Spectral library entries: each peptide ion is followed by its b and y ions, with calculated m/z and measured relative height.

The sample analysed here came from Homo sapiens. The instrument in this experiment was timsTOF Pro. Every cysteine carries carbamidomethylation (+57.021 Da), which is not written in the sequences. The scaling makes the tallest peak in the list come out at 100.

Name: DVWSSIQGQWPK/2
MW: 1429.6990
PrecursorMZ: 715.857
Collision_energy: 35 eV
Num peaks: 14
215.103 59 b_2
244.166 63 y_2
401.182 76 b_3
430.245 87 y_3
488.214 47 b_4
558.303 50 y_4
575.246 7 b_5
615.325 75 y_5
743.383 100 y_6
816.389 43 b_7
856.468 46 y_7
943.500 49 y_8
1030.532 71 y_9
1216.611 14 y_10

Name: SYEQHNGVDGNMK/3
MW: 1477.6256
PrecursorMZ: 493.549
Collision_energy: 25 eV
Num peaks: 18
251.103 83 b_2
278.153 67 y_2
380.145 50 b_3
392.196 41 y_3
408.667 100 b_7²⁺
449.218 43 y_4
486.222 95 y_9²⁺
508.204 60 b_4
550.251 63 y_10²⁺
564.245 82 y_5
614.772 61 y_11²⁺
663.313 76 y_6
696.304 51 y_12²⁺
720.334 34 y_7
816.327 82 b_7
834.377 63 y_8
915.396 42 b_8
971.436 55 y_9

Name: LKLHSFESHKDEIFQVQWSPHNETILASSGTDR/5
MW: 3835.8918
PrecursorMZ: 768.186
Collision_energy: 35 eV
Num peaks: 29
242.186 36 b_2
311.643 40 y_6²⁺
391.194 55 y_3
403.704 51 y_8²⁺
448.215 16 y_4
492.329 23 b_4
535.247 38 y_5
622.279 100 y_6
661.846 17 b_11²⁺
693.316 89 y_7
726.367 37 b_12²⁺
726.430 24 b_6
749.368 20 y_14²⁺
782.910 22 b_13²⁺
792.884 41 y_15²⁺
806.400 25 y_8
855.472 11 b_7
856.444 33 b_14²⁺
885.924 38 y_16²⁺
919.484 10 y_9
920.473 38 b_15²⁺
949.953 12 y_17²⁺
970.007 55 b_16²⁺
999.487 30 y_18²⁺
1020.532 34 y_10
1034.036 33 b_17²⁺
1127.076 11 b_18²⁺
1170.592 33 b_19²⁺
1344.670 17 b_22²⁺

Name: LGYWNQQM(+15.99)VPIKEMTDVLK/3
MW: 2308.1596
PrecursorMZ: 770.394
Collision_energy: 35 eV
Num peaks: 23
260.197 66 y_2
334.176 79 b_3
359.265 50 y_3
482.263 57 y_8²⁺
520.255 42 b_4
575.340 41 y_5
587.331 64 y_10²⁺
634.298 57 b_5
636.865 17 y_11²⁺
706.380 91 y_6
710.383 80 y_12²⁺
762.357 51 b_6
774.412 100 y_13²⁺
835.423 53 y_7
838.442 78 y_14²⁺
895.463 68 y_15²⁺
963.518 42 y_8
988.503 34 y_16²⁺
1076.602 20 y_9
1098.545 53 y_18²⁺
1136.519 57 b_9
1173.655 51 y_10
1419.759 34 y_12

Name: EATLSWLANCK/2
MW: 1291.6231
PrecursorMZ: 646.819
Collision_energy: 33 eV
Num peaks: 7
415.219 77 b_4
502.251 66 b_5
791.387 100 y_6
872.451 74 b_8
878.419 52 y_7
991.503 9 y_8
1092.551 88 y_9

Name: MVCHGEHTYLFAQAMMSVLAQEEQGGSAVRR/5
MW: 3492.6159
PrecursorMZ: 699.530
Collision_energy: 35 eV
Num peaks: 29
415.733 38 y_8²⁺
480.254 53 y_9²⁺
501.326 29 y_4
528.206 23 b_4
544.776 61 y_10²⁺
558.224 52 b_9²⁺
608.805 59 y_11²⁺
614.766 100 b_10²⁺
644.324 60 y_12²⁺
645.379 47 y_6
688.300 38 b_11²⁺
700.866 10 y_13²⁺
714.270 22 b_6
723.818 58 b_12²⁺
750.400 44 y_14²⁺
787.848 31 b_13²⁺
793.916 84 y_15²⁺
823.366 59 b_14²⁺
830.459 19 y_8
851.329 20 b_7
859.436 42 y_16²⁺
888.886 28 b_15²⁺
924.956 15 y_17²⁺
952.376 26 b_8
959.502 19 y_9
960.475 24 y_18²⁺
1088.544 24 y_10
1115.440 5 b_9
1228.524 13 b_10

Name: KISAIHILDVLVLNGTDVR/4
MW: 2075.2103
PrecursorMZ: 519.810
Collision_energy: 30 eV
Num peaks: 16
274.187 23 y_2
325.703 45 b_6²⁺
382.245 25 b_7²⁺
389.214 41 y_3
438.787 13 b_8²⁺
490.262 25 y_4
496.300 46 b_9²⁺
513.340 20 b_5
545.835 100 b_10²⁺
547.283 25 y_5
650.398 25 b_6
661.326 78 y_6
763.482 23 b_7
774.410 25 y_7
974.565 10 y_18²⁺
991.594 17 b_9

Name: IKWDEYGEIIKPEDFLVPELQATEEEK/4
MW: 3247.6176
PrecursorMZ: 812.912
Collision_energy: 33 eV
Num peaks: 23
242.186 22 b_2
276.155 35 y_2
405.198 31 y_3
474.238 51 y_8²⁺
534.241 32 y_4
543.293 18 b_4
587.285 100 y_10²⁺
635.288 29 y_5
636.820 38 y_11²⁺
672.335 24 b_5
706.325 39 y_6
834.384 39 y_7
835.398 23 b_6
858.928 29 b_14²⁺
932.462 46 b_15²⁺
947.468 12 y_8
989.004 67 b_16²⁺
1021.463 18 b_8
1038.538 28 b_17²⁺
1076.511 24 y_9
1134.547 29 b_9
1173.563 30 y_10
1247.631 19 b_10

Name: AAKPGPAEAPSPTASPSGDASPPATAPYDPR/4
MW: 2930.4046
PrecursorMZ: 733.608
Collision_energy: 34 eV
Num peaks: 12
272.172 44 y_2
368.229 56 b_4
489.256 51 b_11²⁺
542.775 88 y_10²⁺
550.262 41 y_4
623.825 44 b_14²⁺
647.315 100 y_5
718.352 39 y_6
722.383 48 b_8
799.876 64 y_16²⁺
924.442 54 b_21²⁺
987.489 33 y_9

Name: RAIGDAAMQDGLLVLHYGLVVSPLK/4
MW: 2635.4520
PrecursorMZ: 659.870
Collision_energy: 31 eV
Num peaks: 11
357.250 62 y_3
513.278 63 b_5
543.350 39 y_5
584.315 33 b_6
655.352 100 b_7
662.903 58 y_12²⁺
786.393 36 b_8
812.524 51 y_8
862.011 47 y_16²⁺
926.041 53 y_17²⁺
1112.646 35 y_10

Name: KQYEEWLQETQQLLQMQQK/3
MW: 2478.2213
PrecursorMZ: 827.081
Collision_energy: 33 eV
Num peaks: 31
257.161 49 b_2
275.171 60 y_2
403.230 77 y_3
420.224 48 b_3
489.240 98 b_7²⁺
508.781 100 y_8²⁺
534.270 74 y_4
549.267 40 b_4
553.269 63 b_8²⁺
572.811 80 y_9²⁺
617.791 59 b_9²⁺
623.335 85 y_10²⁺
662.329 30 y_5
678.309 31 b_5
732.344 53 b_11²⁺
775.413 23 y_6
796.373 68 b_12²⁺
852.915 59 b_13²⁺
864.389 58 b_6
888.497 71 y_7
901.467 86 y_14²⁺
909.457 60 b_14²⁺
973.486 72 b_15²⁺
977.473 53 b_7
1016.556 22 y_8
1039.007 94 b_16²⁺
1105.531 65 b_8
1144.614 43 y_9
1167.065 69 b_18²⁺
1245.662 35 y_10
1374.705 37 y_11

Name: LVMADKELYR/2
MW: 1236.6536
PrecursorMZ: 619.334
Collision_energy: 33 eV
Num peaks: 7
451.266 100 y_3
530.264 48 b_5
580.309 20 y_4
708.404 36 y_5
823.431 71 y_6
894.468 66 y_7
1025.508 61 y_8

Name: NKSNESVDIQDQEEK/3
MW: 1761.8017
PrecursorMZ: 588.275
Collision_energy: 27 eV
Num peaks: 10
445.217 97 y_7²⁺
573.263 62 b_5
648.284 95 y_5
660.295 77 b_6
660.302 100 y_11²⁺
776.342 67 y_6
874.390 99 b_8
889.426 95 y_7
1004.453 67 y_8
1103.521 62 y_9

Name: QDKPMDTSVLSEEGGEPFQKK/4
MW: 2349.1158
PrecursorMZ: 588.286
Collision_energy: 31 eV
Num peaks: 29
244.093 30 b_2
275.208 63 y_2
324.197 46 y_5²⁺
358.158 41 b_6²⁺
403.266 54 y_3
445.740 42 y_8²⁺
510.261 70 y_9²⁺
550.335 50 y_4
558.274 41 b_10²⁺
600.281 16 b_5
601.790 18 b_11²⁺
618.299 100 y_11²⁺
647.388 74 y_5
674.841 59 y_12²⁺
715.308 41 b_6
724.375 51 y_13²⁺
759.343 11 b_14²⁺
776.430 25 y_6
816.356 44 b_7
818.415 30 y_15²⁺
833.452 36 y_7
890.473 44 y_8
903.388 44 b_8
941.449 30 y_17²⁺
1019.516 44 y_9
1038.465 38 b_19²⁺
1235.590 37 y_11
1331.615 24 b_12
1348.674 17 y_12